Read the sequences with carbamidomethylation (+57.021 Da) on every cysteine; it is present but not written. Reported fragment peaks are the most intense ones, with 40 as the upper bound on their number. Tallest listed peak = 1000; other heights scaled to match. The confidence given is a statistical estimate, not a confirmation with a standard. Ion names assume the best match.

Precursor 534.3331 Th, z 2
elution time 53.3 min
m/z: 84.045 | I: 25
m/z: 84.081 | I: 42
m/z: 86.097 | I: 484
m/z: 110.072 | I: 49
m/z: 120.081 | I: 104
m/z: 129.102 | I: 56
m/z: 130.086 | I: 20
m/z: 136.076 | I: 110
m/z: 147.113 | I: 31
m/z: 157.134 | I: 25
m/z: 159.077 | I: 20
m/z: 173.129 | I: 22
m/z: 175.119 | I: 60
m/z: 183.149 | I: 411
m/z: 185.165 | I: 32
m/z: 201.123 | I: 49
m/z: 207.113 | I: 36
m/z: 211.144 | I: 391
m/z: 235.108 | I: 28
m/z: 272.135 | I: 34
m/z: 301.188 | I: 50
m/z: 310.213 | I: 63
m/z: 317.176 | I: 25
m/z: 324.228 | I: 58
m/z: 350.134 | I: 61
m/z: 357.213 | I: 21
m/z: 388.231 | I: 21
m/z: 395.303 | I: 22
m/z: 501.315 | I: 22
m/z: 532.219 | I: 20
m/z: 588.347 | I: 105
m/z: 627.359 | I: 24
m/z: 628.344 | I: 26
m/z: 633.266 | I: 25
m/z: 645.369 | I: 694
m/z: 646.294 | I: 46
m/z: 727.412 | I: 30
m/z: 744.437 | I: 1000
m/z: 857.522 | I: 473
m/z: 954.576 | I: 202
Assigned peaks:
immonium L/I 86.097
internal SL-CO 173.129
y1 175.119
a2 183.149
internal SL 201.123
b2 211.144
y2-NH3 272.135
internal PIV 310.213
b3 324.228
internal IVGS 357.213
y3 388.231
y4 501.315
y5 588.347
y6-H2O 627.359
y6-NH3 628.344
y6 645.369
y7-NH3 727.412
y7 744.437
y8 857.522
y9 954.576
Potential peptides:
#1 LPIVGSLVNR - 0.99
Modified residues: none
Formula: C48H86N14O13
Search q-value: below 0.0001
Measured neutral mass: 1066.652 Da

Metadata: The peptides result from digestion with trypsin. Measured on Q Exactive.